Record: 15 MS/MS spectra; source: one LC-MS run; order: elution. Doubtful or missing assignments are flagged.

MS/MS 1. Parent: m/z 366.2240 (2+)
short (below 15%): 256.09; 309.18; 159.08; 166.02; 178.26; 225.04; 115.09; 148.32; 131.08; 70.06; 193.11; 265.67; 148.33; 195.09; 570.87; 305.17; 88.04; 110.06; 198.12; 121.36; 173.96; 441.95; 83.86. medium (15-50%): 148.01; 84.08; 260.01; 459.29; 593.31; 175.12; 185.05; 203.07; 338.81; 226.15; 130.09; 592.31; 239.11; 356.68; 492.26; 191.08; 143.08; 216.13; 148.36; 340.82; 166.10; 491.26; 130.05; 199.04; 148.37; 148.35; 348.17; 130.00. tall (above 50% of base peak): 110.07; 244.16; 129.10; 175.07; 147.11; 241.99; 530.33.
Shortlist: no reliable match
Neutral mass: 730.433 Da

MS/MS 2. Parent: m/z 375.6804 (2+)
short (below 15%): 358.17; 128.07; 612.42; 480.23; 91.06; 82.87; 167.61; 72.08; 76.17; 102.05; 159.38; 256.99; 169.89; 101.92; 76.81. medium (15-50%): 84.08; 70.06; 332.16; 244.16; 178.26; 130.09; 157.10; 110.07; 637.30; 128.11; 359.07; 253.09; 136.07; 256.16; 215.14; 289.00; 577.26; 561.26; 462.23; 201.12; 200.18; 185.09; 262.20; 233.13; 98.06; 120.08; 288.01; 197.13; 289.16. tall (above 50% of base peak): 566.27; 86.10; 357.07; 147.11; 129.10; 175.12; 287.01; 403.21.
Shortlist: not identified
Neutral mass: 749.346 Da

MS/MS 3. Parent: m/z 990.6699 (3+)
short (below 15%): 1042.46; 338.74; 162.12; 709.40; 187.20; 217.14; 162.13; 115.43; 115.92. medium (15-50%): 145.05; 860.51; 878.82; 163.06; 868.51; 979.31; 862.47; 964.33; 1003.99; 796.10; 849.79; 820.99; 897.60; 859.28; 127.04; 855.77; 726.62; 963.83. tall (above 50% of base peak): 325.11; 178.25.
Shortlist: no confident match
Neutral mass: 2968.988 Da

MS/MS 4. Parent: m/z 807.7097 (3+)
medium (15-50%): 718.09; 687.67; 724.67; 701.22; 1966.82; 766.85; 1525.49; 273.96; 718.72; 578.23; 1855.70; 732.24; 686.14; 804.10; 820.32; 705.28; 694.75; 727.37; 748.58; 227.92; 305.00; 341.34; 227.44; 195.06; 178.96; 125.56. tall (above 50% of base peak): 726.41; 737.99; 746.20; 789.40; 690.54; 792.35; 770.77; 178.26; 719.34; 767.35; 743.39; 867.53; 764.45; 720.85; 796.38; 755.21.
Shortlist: no confident match
Neutral mass: 2420.107 Da

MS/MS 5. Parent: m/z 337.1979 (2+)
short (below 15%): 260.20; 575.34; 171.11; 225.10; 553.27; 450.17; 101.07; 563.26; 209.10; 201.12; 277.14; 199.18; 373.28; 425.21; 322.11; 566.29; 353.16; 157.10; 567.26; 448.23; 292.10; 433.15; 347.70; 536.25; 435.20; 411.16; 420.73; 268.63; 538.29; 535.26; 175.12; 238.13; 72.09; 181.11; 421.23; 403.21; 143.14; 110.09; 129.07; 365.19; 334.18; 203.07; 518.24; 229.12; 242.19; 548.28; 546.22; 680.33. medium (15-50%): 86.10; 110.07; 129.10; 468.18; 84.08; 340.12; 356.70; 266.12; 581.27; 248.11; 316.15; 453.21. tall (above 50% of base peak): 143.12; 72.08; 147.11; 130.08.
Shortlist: unassigned
Neutral mass: 672.381 Da

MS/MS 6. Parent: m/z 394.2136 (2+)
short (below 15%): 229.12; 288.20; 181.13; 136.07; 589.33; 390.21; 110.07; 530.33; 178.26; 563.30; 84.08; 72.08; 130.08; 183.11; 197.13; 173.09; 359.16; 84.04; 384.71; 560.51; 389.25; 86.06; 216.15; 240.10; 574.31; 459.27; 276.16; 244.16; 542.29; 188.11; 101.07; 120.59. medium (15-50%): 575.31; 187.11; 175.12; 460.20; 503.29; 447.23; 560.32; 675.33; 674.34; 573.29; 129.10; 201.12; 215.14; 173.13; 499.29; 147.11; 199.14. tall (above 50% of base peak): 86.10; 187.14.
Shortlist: unknown
Neutral mass: 786.413 Da

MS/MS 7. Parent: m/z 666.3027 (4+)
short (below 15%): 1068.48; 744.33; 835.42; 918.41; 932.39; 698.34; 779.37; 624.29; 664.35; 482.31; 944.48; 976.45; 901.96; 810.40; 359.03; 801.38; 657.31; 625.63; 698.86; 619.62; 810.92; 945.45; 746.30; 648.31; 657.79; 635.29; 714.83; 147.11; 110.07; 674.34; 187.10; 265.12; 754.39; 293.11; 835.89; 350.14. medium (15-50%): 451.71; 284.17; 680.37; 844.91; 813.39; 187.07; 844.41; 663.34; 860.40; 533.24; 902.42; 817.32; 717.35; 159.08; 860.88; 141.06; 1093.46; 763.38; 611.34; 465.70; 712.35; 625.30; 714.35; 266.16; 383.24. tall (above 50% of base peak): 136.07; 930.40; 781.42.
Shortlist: unidentified
Neutral mass: 2661.182 Da

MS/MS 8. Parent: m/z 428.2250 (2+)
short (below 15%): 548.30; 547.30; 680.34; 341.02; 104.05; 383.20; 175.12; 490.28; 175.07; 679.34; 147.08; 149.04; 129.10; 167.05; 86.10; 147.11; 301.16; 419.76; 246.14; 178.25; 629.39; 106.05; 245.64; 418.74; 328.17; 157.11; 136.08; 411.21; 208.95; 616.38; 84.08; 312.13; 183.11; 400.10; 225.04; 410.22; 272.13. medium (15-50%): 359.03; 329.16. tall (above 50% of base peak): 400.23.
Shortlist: no reliable match
Neutral mass: 854.435 Da

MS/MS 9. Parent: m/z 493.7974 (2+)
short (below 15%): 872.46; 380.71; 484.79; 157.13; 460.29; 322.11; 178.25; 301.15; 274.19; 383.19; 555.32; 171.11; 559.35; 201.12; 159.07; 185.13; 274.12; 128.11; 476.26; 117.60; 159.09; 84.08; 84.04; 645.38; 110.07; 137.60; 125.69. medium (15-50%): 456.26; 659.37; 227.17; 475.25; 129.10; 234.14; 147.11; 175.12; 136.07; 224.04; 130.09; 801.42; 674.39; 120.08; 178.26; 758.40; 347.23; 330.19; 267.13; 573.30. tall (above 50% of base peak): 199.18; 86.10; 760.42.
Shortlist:
  LITPSQISK	moderate, 80%
Neutral mass: 985.580 Da
Labelled peaks:
199.18	a2
86.10	imm(L/I)
760.42	y7
659.37	y6
227.17	b2
129.10	y1-H2O
234.14	y2
147.11	y1
130.09	y1-NH3
347.23	y3
330.19	y6^2+
380.71	y7^2+
484.79	parent-H2O^2+
201.12	int(IS)
84.08	imm(K-NH3)
84.04	imm(Q-NH3)

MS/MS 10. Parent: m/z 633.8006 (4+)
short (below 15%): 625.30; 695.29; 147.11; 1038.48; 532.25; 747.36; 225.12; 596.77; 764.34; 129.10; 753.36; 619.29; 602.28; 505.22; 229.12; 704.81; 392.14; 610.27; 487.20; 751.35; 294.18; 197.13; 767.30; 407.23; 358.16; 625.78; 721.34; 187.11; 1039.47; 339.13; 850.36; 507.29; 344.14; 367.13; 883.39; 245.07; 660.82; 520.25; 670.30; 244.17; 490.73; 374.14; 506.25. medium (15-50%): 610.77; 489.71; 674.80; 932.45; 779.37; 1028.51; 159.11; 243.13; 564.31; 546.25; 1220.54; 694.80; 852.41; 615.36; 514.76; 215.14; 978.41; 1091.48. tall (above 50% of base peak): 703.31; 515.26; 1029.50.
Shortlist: no confident match
Neutral mass: 2531.173 Da

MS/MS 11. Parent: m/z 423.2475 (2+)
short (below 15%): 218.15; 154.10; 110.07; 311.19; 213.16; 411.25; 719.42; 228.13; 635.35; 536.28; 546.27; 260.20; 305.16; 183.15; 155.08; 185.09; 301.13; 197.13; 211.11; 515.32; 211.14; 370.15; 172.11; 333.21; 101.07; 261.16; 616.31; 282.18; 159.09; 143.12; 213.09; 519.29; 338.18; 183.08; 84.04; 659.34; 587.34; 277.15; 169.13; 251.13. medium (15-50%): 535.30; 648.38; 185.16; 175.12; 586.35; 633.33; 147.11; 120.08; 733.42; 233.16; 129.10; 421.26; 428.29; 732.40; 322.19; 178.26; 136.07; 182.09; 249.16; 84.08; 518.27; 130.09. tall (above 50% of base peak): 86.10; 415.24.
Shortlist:
  LVNWSVK	strong, 85%
Modified residues: none; Precursor mass error: -0.3 ppm; Intensity explained: 29%; Neutral mass: 844.480 Da
Labelled peaks:
86.10	imm(L/I)
185.16	a2
633.33	y5
147.11	y1
129.10	y1-H2O
732.40	y6
84.08	imm(K-NH3)
130.09	y1-NH3
213.16	b2
333.21	y3
616.31	y5-NH3
159.09	imm(W)
519.29	y4
Probably mixed in: QALNVFR (2+), giving y1 175.12, y2 322.19, y3 421.26, y4 535.30, y5 648.38, y6 719.42

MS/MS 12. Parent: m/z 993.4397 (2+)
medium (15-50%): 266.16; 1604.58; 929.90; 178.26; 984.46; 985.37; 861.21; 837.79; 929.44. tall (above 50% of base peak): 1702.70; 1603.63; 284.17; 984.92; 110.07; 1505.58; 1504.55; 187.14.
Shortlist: unknown
Neutral mass: 1984.865 Da

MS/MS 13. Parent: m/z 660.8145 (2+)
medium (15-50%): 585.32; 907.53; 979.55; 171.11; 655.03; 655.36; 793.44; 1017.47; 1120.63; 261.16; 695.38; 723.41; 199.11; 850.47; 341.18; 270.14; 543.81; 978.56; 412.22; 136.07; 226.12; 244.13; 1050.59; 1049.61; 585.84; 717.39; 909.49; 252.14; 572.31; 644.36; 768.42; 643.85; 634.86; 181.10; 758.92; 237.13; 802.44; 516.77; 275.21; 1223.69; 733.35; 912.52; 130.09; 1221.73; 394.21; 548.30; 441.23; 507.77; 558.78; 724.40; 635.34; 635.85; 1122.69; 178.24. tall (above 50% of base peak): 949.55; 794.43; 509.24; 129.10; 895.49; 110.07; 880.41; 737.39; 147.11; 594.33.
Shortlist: not identified
Neutral mass: 1319.614 Da

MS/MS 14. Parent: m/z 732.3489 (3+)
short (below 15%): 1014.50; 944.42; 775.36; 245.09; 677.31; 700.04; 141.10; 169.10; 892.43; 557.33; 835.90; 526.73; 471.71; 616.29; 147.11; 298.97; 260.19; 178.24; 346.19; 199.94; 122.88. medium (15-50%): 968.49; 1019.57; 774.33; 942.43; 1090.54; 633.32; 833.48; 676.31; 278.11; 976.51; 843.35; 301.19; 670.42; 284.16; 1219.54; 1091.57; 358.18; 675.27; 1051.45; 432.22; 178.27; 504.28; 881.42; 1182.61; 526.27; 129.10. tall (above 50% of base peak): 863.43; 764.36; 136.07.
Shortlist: not identified
Neutral mass: 2194.025 Da

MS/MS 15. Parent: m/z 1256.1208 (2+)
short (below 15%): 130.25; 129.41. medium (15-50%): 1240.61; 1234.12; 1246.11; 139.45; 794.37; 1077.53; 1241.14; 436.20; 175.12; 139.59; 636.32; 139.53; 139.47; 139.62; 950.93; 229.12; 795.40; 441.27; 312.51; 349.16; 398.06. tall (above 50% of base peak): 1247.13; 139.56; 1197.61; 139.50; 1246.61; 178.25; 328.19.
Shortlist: no reliable match
Neutral mass: 2510.227 Da

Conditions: Proteins were subjected to digestion with trypsin. These are HCD spectra.